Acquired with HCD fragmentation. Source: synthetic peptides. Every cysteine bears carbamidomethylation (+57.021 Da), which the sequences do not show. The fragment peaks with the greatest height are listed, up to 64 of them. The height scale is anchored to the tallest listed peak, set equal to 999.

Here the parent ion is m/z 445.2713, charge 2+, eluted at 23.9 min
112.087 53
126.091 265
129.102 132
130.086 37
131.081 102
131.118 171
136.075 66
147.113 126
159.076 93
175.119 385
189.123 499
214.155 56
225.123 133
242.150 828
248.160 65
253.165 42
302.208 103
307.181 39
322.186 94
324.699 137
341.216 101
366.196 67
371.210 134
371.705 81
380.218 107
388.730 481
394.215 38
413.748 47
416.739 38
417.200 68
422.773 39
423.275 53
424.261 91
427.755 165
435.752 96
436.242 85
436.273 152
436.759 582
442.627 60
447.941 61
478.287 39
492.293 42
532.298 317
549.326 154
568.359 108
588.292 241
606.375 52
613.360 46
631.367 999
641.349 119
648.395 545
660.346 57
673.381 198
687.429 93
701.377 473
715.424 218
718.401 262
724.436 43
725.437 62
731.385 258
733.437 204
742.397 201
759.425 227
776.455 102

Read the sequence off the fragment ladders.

Precursor neutral mass is 888.528 Da (m/z 445.2713, charge state 2+).

y series, read from the C-terminus, starting from water plus a proton (19.018):
y1 175.119: +156.101 = R
y2 322.186: +147.067 = F
y3 478.287: +156.101 = R
y4 549.326: +71.039 = A
y5 648.395: +99.069 = V
y6 776.455: +128.060 = Q
How far from the last y ion to MH+? 113.08 = L/I

b ions, from the N-terminus, starting at a proton (1.007):
b2 242.150: +241.143 = a mass that would fit L/I + Q
b3 341.216: +99.066 = V
b5 568.359: +227.143 = a mass that would fit A + R, or L/I + N, or Q + V
b6 715.424: +147.065 = F
MH+ less water exceeds the last b ion by 156.10, corresponding to R

Match: IQVARFR, calculated mass 888.529 Da. Telling L from I takes more than these masses.

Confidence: 0.99
Interpreted peaks:
y1 +R	175.12
y2 +F	322.19
y3 +R	478.29
y4 +A	549.33
y5 +V	648.40
y5^2	324.70
y6 +Q	776.46
y6^2	388.73
b2 +IQ	242.15
b3 +V	341.22
b5 +AR	568.36
b6 +F	715.42
y4-NH3	532.30
y5-NH3	631.37
y6-NH3	759.43
y6-NH3^2	380.22
b2-NH3	225.12
a2	214.16
a6	687.43
prec-H2O^2	436.27
prec-NH3^2	436.76
Imm-R-NH3	112.09